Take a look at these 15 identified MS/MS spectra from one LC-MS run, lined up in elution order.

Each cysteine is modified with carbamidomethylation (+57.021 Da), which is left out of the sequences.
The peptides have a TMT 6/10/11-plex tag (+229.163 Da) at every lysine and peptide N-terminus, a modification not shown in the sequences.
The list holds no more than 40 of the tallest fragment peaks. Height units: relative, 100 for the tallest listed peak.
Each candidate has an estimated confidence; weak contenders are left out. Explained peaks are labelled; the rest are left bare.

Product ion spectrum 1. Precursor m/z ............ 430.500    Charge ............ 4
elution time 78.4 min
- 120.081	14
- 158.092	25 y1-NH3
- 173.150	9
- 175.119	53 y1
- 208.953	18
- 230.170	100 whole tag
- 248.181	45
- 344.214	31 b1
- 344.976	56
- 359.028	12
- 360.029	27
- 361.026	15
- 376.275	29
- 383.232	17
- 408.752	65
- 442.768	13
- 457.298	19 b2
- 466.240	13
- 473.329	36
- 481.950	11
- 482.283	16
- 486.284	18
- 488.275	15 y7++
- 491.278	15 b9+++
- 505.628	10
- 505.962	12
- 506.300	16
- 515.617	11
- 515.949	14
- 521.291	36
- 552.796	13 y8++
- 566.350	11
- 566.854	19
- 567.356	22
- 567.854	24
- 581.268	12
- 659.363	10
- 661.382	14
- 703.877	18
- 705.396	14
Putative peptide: NLREDGEKAAR as its M+2 isotope
Posterior probability: 0.99
Alternative assignments: none
Bonds covered: 6 of 10; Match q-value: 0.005; Observed mass: 1717.971 Da (M+2 peak); Order not fixed by the main ion series: D5-A9

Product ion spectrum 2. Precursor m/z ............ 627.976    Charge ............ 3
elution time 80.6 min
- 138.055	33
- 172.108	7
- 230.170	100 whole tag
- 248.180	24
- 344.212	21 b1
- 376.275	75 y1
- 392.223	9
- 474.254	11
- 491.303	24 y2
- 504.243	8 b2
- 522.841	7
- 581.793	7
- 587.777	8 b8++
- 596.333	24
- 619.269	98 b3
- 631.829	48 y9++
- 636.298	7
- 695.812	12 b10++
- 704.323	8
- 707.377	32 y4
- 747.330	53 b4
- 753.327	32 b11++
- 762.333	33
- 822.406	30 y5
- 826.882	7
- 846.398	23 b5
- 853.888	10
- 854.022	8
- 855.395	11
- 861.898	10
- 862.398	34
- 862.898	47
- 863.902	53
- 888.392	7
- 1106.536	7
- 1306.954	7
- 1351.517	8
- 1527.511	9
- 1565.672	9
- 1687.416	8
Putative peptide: NCDQVGRDSEDK as its M+1 isotope
Posterior probability: 0.99
Alternative assignments: none
Bonds covered: 9 of 11; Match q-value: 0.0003; Observed mass: 1880.906 Da (M+1 peak); Order not fixed by the main ion series: G6-R7, S9-E10

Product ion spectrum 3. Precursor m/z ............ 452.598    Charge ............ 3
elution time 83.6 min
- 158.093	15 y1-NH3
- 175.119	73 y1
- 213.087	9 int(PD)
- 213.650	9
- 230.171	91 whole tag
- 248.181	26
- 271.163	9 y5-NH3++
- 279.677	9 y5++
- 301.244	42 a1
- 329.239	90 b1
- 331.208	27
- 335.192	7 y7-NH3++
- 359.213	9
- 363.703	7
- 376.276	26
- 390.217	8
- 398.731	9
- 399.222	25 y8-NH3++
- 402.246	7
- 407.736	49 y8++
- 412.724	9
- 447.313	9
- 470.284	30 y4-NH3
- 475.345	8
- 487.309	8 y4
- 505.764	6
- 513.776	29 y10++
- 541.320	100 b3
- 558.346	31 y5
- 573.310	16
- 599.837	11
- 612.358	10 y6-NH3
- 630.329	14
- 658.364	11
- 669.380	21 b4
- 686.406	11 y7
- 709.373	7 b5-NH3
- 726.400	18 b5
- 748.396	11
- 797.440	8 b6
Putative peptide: VPDQGAAGVRR as its M+1 isotope
Posterior probability: 0.99
Alternative assignments: none
Bonds covered: 7 of 10; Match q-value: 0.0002; Observed mass: 1354.772 Da (M+1 peak); Order not fixed by the main ion series: P2-D3, G8-R10

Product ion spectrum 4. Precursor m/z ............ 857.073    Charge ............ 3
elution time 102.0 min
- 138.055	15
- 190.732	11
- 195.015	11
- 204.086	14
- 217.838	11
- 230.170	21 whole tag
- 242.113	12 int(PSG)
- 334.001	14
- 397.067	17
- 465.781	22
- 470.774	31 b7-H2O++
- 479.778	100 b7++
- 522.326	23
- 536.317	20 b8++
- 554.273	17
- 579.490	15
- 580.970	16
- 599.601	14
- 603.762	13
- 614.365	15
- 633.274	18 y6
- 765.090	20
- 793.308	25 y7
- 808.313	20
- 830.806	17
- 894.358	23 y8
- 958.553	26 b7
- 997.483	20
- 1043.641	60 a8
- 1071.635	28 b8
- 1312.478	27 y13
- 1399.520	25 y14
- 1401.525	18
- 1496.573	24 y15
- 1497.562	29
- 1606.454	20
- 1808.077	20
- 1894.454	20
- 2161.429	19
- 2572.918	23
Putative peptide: DRVVATSLPSGGGCSTCGGCSPR as its M+2 isotope
Posterior probability: 0.90
Alternative assignments: none
Bonds covered: 7 of 22; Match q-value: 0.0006; Observed mass: 2568.197 Da (M+2 peak); Order not fixed by the main ion series: D1-S7, G11-S15, G18-R23

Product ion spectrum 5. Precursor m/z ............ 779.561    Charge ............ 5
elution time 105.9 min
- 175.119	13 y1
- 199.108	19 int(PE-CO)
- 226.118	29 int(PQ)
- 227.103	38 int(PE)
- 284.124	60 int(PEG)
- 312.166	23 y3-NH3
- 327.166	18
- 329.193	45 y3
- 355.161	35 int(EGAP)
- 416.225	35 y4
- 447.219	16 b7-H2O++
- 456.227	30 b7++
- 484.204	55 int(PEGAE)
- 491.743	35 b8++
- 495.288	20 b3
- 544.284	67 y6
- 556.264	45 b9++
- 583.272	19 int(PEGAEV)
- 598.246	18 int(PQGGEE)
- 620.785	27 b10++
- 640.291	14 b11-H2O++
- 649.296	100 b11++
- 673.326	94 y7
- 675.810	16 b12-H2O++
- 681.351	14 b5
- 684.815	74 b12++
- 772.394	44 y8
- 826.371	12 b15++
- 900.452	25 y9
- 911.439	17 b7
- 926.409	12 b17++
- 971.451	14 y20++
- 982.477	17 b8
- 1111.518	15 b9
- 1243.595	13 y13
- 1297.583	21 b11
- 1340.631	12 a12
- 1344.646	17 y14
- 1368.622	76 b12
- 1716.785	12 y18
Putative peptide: GAHGETEAEEGAPEGAEVPQGGEETSGAQQVEGASPGR as its M+2 isotope
Posterior probability: 0.99
Alternative assignments: none
Bonds covered: 21 of 37; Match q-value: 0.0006; Observed mass: 3892.769 Da (M+2 peak); Order not fixed by the main ion series: G1-H3, G4-E5, T6-E7, P13-G15, A16-E17, P19-Q20, G21-E24, S26-Q29, G33-A34, P36-G37

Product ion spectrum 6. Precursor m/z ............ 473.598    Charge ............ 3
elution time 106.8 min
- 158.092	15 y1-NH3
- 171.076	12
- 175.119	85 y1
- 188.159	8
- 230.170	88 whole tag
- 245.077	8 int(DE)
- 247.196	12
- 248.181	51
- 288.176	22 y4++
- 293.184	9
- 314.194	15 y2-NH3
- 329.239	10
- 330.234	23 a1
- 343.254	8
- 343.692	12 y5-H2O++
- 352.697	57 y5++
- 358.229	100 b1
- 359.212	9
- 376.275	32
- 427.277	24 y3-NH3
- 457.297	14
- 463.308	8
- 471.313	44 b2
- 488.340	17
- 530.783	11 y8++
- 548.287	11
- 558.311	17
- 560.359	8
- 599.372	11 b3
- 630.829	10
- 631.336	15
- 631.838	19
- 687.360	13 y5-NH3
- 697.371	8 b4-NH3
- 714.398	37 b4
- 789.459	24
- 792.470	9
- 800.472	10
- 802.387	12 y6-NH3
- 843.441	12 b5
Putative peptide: QLQDEMLRR as its M+1 isotope
Posterior probability: 0.99
Alternative assignments: none
Bonds covered: 6 of 8; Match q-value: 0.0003; Observed mass: 1417.772 Da (M+1 peak); Order not fixed by the main ion series: M6-R8

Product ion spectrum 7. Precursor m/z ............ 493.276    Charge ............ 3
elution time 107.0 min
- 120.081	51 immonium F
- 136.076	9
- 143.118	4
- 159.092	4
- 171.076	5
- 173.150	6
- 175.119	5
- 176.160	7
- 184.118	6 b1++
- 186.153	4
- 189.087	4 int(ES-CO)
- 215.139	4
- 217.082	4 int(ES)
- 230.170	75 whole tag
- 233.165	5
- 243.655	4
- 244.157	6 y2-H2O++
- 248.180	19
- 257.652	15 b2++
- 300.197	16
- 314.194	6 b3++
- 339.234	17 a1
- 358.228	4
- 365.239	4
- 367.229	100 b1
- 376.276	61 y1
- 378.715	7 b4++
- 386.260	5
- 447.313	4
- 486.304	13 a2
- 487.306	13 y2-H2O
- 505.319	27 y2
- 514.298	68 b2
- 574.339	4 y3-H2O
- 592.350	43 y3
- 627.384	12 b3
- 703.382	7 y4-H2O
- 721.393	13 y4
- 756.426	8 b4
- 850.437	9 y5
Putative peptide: HFLEESEK as its M+1 isotope
Posterior probability: 0.99
Alternative assignments: none
Bonds covered: 7 of 7; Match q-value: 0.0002; Observed mass: 1476.806 Da (M+1 peak); Order not fixed by the main ion series: none

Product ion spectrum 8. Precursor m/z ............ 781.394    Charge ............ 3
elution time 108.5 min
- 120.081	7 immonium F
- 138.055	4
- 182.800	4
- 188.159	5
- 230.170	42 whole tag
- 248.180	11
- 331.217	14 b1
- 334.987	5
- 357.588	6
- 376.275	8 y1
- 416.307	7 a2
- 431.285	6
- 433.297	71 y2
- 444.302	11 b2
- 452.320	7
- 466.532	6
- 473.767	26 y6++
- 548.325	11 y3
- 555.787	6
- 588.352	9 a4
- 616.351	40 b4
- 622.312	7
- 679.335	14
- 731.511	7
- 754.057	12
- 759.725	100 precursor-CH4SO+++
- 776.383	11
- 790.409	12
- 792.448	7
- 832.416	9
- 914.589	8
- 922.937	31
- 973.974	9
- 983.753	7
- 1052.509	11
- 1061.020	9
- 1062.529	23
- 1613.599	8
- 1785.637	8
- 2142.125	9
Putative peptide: TIGDM[Oxidation]FQNQDRNQDGK as its M+1 isotope
Posterior probability: 0.98
Alternative assignments: none
Bonds covered: 7 of 15; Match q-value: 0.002; Observed mass: 2341.160 Da (M+1 peak); Order not fixed by the main ion series: G3-D4, M5-D10, R11-Q13

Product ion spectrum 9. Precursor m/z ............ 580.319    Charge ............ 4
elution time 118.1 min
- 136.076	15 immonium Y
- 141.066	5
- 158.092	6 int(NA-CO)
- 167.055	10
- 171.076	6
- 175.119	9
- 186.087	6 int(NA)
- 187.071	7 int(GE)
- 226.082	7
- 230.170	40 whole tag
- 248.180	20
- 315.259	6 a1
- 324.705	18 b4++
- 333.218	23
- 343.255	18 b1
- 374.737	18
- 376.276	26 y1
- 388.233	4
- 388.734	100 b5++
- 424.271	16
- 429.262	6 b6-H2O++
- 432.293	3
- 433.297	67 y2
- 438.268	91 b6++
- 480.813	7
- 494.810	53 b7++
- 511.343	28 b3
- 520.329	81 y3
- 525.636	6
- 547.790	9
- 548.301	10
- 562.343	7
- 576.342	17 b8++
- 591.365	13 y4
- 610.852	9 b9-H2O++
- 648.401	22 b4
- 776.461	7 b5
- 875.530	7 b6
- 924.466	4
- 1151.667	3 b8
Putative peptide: IPAHQVLYSTSGENASGK as its M+1 isotope
Posterior probability: 0.98
Alternative assignments: none
Bonds covered: 11 of 17; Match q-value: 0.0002; Observed mass: 2317.247 Da (M+1 peak); Order not fixed by the main ion series: P2-A3, S9-N14

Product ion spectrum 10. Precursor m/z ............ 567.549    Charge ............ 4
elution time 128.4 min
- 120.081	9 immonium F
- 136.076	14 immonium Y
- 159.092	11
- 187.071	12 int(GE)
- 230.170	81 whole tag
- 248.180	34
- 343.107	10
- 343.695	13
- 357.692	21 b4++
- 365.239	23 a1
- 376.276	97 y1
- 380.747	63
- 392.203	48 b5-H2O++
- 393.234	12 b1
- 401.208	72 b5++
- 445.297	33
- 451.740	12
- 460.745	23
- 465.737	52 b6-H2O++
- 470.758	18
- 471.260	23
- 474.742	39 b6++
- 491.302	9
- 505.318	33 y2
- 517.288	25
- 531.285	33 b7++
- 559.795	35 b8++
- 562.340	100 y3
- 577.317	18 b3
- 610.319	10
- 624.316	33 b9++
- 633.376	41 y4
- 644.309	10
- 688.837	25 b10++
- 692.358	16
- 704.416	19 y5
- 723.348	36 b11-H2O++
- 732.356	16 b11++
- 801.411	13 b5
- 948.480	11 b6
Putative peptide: YPSHSFIGEESVAAGEK as its M+1 isotope
Posterior probability: 0.99
Alternative assignments: none
Bonds covered: 15 of 16; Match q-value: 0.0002; Observed mass: 2266.167 Da (M+1 peak); Order not fixed by the main ion series: P2-S3

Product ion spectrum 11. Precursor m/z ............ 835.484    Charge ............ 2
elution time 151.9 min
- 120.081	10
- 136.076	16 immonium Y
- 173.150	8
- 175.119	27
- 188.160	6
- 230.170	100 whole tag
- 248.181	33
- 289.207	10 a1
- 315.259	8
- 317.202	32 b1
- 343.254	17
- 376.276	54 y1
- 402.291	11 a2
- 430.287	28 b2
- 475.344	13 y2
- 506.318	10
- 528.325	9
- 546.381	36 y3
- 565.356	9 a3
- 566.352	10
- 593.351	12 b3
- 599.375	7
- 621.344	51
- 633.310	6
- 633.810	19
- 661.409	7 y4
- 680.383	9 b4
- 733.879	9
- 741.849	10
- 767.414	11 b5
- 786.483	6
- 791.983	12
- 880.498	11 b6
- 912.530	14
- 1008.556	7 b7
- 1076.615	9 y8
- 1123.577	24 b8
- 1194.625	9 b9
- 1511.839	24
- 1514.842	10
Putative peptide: SLYSSLQDAVK as its M+1 isotope
Posterior probability: 0.99
Alternative assignments: none
Bonds covered: 10 of 10; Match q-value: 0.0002; Observed mass: 1668.953 Da (M+1 peak); Order not fixed by the main ion series: none

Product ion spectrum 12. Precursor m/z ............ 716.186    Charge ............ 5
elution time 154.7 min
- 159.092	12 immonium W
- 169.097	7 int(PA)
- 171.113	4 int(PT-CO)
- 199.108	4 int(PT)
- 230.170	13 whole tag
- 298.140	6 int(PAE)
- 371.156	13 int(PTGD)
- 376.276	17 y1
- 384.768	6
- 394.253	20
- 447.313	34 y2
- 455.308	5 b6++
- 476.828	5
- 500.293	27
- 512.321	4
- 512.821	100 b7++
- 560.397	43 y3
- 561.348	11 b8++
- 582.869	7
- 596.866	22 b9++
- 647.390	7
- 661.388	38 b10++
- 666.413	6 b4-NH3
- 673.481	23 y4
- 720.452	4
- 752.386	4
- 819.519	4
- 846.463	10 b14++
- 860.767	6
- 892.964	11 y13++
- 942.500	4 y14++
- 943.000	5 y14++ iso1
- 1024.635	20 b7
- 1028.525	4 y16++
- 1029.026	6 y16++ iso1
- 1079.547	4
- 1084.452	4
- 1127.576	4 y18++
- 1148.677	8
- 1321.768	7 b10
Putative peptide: TRPVILDPAEPTGDVGGGDRWCWHLLAK as its M+2 isotope
Posterior probability: 0.90
Alternative assignments: none
Bonds covered: 12 of 27; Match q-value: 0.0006; Observed mass: 3575.894 Da (M+2 peak); Order not fixed by the main ion series: T1-L6, P11-T12, G13-D14, G16-H24

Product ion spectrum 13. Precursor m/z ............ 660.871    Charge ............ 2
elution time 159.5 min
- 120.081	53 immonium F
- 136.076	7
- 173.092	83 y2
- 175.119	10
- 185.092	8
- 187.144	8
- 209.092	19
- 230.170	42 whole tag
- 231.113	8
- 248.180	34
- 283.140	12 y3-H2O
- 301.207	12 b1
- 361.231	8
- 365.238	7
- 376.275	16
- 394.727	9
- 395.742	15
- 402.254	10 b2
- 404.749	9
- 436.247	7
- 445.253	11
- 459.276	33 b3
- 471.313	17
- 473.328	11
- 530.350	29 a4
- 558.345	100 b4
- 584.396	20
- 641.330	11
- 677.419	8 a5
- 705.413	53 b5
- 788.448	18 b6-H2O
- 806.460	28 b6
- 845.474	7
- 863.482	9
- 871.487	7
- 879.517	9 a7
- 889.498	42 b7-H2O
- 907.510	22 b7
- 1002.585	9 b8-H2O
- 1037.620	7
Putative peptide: ATGVFTTLQPG
Posterior probability: 0.99
Alternative assignments: none
Bonds covered: 8 of 10; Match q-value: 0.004; Observed mass: 1319.727 Da; Order not fixed by the main ion series: L8-Q9, P10-G11

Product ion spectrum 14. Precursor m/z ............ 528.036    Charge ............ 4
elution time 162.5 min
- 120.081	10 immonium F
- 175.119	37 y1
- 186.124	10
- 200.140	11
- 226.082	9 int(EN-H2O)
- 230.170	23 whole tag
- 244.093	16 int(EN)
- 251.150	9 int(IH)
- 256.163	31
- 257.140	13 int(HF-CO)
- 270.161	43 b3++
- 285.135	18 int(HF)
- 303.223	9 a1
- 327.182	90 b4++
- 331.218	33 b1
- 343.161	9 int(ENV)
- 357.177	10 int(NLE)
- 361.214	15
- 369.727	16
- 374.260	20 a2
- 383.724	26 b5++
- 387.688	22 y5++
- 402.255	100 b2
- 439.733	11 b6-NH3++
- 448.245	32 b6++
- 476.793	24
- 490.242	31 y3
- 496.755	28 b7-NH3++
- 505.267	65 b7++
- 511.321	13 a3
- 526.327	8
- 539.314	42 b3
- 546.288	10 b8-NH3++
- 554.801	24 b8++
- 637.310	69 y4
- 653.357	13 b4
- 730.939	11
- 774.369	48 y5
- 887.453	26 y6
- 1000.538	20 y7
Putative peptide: TAHNLENVLIHFWER as its M+1 isotope
Posterior probability: 0.99
Alternative assignments: none
Bonds covered: 13 of 14; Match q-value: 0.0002; Observed mass: 2108.115 Da (M+1 peak); Order not fixed by the main ion series: W13-E14

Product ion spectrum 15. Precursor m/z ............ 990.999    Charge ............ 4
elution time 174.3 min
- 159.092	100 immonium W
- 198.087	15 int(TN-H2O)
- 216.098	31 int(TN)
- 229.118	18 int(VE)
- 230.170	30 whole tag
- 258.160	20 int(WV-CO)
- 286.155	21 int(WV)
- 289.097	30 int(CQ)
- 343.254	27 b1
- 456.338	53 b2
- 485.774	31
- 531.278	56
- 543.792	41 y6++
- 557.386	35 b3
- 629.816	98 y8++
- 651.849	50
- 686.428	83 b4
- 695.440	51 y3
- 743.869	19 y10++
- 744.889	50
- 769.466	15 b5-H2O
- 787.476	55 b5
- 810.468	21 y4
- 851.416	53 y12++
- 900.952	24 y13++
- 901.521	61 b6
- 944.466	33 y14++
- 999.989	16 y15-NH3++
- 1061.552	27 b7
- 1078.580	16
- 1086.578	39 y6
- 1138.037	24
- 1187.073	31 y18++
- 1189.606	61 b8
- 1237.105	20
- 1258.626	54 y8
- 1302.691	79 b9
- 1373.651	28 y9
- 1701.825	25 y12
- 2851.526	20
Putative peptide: LITETNCQLWVVEEQSVSQIDGDFEDYKR as its M+1 isotope
Posterior probability: 0.95
Alternative assignments: none
Bonds covered: 19 of 28; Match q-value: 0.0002; Observed mass: 3959.967 Da (M+1 peak); Order not fixed by the main ion series: W10-V11, V12-Q15, S18-Q19, G22-D23, F24-E25, Y27-R29

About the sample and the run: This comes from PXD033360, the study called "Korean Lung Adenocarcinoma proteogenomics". Organism(s): Homo sapiens. Conditions of this sample: material: lung tissue; clinical group: never-smoker lung adenocarcinoma without EGFR or ALK alteration; extract: tryptic peptides, high-pH reversed-phase fraction, global proteome; fraction: 9. Digestion enzyme: trypsin. Instrument: Q Exactive, HCD.